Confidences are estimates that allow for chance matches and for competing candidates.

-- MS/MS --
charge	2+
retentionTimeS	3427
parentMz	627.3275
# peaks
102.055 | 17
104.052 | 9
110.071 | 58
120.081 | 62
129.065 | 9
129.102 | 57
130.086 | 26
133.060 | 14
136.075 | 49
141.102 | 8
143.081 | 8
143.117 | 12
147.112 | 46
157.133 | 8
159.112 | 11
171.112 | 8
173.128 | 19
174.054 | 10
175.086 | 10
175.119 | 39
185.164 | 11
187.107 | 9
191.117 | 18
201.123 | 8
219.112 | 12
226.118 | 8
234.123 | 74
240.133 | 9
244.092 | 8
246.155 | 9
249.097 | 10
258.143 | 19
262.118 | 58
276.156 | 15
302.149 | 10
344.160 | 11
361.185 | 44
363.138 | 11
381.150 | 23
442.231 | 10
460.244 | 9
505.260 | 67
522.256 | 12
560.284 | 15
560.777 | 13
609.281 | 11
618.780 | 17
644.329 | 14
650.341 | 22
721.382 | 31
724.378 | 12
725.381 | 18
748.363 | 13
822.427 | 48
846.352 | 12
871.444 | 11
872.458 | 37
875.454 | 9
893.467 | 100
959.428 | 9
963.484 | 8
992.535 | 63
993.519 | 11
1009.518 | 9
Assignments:
175.119	y1 +R
650.341	y6
721.382	y7 +A
822.427	y8 +T
893.467	y9 +A
992.535	y10 +V
262.118	b2 +NF
361.185	b3 +V
875.454	y9-H2O
344.160	b3-NH3
234.123	a2
120.081	immonium F
Top candidate: NFVATASTLSSR (firm)
Calculated monoisotopic mass: 1252.6412 Da; Error: -0.6 ppm; Explained intensity: 39%; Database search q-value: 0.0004; Order taken from the database: N1-F2, S7-S11

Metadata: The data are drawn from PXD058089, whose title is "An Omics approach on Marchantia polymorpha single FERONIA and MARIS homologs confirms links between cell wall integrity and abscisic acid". The biological material was derived from Marchantia polymorpha. Sample details: run type: fraction series; material: thallus with rhizoids; pooled conditions: Tak-1, Tak-2, Mpfer-1, Mpmri-1; extract: strong cation exchange fractionation; fraction: SCX fraction 7. For digestion, trypsin was used. Instrument used: Q Exactive Plus. Fragmentation used: HCD.